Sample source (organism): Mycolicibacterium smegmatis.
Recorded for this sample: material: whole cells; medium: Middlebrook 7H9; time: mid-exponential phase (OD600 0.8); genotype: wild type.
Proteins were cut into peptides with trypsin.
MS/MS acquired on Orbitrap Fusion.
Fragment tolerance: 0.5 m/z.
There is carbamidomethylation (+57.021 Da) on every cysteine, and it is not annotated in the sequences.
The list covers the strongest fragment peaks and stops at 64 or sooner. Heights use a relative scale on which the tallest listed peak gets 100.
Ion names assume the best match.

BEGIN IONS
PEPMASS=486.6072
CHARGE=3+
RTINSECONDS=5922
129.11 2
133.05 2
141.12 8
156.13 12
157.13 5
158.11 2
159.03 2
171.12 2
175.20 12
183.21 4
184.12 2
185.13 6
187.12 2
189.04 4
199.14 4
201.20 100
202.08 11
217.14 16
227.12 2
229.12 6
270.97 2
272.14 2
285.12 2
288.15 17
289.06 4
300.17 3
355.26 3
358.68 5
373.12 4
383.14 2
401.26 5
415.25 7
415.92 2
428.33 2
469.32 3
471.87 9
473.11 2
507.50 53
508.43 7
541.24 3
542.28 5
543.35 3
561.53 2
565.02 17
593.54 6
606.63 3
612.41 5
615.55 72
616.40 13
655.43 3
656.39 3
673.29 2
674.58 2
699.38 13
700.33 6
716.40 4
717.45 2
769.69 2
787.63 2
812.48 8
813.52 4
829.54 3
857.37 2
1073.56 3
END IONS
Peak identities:
m/z 175.20: y1
m/z 716.40: y6
m/z 358.68: y6++
m/z 471.87: y8++
m/z 565.02: y10++
m/z 615.55: y11++
m/z 229.12: b2
m/z 699.38: y6-NH3
m/z 201.20: a2
m/z 507.50: y9++ or b10++
m/z 700.33: y6-NH3 iso1
m/z 717.45: y6 iso1
Match: DITDALLSALNRR
Confidence in the match: 99%
PTMs: none | Calculated monoisotopic mass: 1456.7998 Da | Error: -0.0 ppm | Matched intensity: 57% | Bonds covered: 5 of 12 | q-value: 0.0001